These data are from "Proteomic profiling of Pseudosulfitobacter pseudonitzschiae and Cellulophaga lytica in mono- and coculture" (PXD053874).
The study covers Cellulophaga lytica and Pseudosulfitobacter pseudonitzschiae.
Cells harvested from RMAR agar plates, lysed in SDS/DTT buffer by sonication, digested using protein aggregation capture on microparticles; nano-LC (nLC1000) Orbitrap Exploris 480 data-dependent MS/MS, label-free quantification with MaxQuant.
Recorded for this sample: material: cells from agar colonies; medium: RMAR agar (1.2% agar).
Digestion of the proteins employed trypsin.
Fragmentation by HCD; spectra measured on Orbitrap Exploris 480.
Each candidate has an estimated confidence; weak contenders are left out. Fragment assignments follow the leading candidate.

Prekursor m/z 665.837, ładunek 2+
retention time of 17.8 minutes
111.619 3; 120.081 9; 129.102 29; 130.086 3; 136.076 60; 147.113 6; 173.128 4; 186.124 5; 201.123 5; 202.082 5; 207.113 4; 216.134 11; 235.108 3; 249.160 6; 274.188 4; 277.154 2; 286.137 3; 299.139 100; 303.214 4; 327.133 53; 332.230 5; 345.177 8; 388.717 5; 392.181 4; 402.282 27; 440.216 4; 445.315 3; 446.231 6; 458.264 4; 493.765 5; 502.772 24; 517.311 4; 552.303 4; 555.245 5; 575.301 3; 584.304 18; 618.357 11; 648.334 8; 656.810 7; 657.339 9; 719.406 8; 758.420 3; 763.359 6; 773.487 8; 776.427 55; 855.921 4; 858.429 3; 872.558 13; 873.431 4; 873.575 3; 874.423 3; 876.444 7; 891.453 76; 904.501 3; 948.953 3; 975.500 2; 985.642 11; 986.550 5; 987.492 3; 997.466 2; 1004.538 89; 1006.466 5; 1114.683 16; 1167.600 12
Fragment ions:
129.102,y1-18
130.086,y1-17
136.076,Y immonium
147.113,y1
249.160,internal-YL-28
277.154,internal-YL
286.137,internal-LDG
299.139,a2
303.214,y2
327.133,b2
388.717,y7(2+)
392.181,internal-YLD
402.282,y3
440.216,b3
446.231,y8(2+)
493.765,y9-18(2+)
502.772,y9(2+)
517.311,y4
555.245,b4
575.301,y10-18(2+)
584.304,y10(2+)
618.357,y5
719.406,y6
758.420,y7-18
776.427,y7
874.423,y8-17
891.453,y8
1004.538,y9
1167.600,y10
Match: YYLDGTTDVRK 0.99
Modified residues: none
Monoisotopic mass: 1329.6565 Da
Share of listed intensity explained: 76%
Protein's organism: Cellulophaga lytica
Neutral mass: 1329.659 Da
Likely co-fragmented peptide: SKEIVNTLIGKK [z=2] - b2 216.134, y3 332.230, b3 345.177, y4 445.315, b4 458.264, y7 773.487, y8 872.558, y9 985.642, y10 1114.683